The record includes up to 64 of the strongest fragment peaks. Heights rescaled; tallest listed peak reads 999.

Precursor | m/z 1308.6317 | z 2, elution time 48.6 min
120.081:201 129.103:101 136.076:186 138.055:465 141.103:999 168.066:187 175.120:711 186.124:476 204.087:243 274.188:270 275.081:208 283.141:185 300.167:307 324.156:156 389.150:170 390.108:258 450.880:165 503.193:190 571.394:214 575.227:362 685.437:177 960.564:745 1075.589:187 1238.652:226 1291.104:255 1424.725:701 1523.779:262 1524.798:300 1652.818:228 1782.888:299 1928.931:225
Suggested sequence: [+57.0215]-KNC[+57.0215]DLFEEVGEYDFQNALIVR
Reliability: 85%
Other possibilities: another sequence or form (prob. 15%)
Calculated mass: 2615.2326 Da | Mass error: +6.2 ppm | Explained intensity: 67% | Cleavages seen: 14 of 20 | Protein's organism: Equus caballus | Precursor neutral mass: 2615.249 Da
Ion assignments:
120.081 → immonium F
136.076 → immonium Y
175.120 → y(1)
186.124 → b(1)
274.188 → y(2)
275.081 → NC[+57.0215] internal
283.141 → b(2)-NH3
300.167 → b(2)
389.150 → C[+57.0215]DL internal
390.108 → NC[+57.0215]D internal
503.193 → NC[+57.0215]DL internal
571.394 → y(5)
575.227 → b(4)
685.437 → y(6)
960.564 → y(8)
1075.589 → y(9)
1238.652 → y(10)
1424.725 → y(12)
1523.779 → y(13)
1652.818 → y(14)
1928.931 → y(16)

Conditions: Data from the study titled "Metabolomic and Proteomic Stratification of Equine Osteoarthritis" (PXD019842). The sample derives from Equus caballus. Recorded for this sample: material: synovial fluid; extract: native (no depletion). The sample was digested using trypsin. Measured on Q Exactive.